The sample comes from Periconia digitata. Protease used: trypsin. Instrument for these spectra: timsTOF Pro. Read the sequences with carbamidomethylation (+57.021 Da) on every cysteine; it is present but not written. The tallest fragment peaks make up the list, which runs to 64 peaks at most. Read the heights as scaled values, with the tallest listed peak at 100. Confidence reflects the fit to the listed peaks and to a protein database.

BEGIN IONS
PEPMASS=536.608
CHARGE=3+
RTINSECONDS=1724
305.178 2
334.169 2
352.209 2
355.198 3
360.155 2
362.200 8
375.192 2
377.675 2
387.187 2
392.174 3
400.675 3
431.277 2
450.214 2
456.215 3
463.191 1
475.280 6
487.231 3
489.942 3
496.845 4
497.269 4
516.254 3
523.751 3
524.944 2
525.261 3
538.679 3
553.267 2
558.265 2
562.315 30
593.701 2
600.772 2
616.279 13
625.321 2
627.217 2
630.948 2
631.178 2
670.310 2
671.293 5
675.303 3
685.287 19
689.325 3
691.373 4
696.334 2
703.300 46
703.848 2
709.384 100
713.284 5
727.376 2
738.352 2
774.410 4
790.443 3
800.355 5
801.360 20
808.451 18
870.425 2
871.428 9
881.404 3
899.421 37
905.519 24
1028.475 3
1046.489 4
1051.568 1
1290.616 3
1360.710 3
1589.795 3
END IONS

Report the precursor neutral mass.
Evaluating 3 × (m/z − 1.00728) gives 1606.802 Da.

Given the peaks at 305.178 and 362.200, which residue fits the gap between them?
It works out to 57.022, which fits glycine (G) (residue mass 57.021).

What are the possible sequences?
GDKWESPVFSIGSAK (prob. 99%)

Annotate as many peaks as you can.
709.384 → y7
703.300 → b6
899.421 → b8
562.315 → y6
905.519 → y9
685.287 → b6-H2O
808.451 → y8
616.279 → b5
871.428 → a8
362.200 → y4
475.280 → y5
800.355 → b7
691.373 → y7-H2O
1046.489 → b9
1290.616 → y12-NH3
881.404 → b8-H2O
523.751 → b9++
392.174 → b7-NH3++
355.198 → y7++
675.303 → a6
400.675 → b7++
487.231 → b4
1028.475 → b9-H2O
790.443 → y8-H2O
450.214 → b8++
305.178 → y3
558.265 → b10-H2O++

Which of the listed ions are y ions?
y3, y4, y5, y6, y7, y8 and y9.

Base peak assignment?
Ion y7 is the peak at m/z 709.384: the last 7 residues (FSIGSAK), charge 1+.

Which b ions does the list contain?
b4, b5, b6, b7, b8 and b9.

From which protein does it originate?
Uncharacterized protein (PDIGIT_LOCUS14105, A0A9W4USZ3), residues 779 to 793.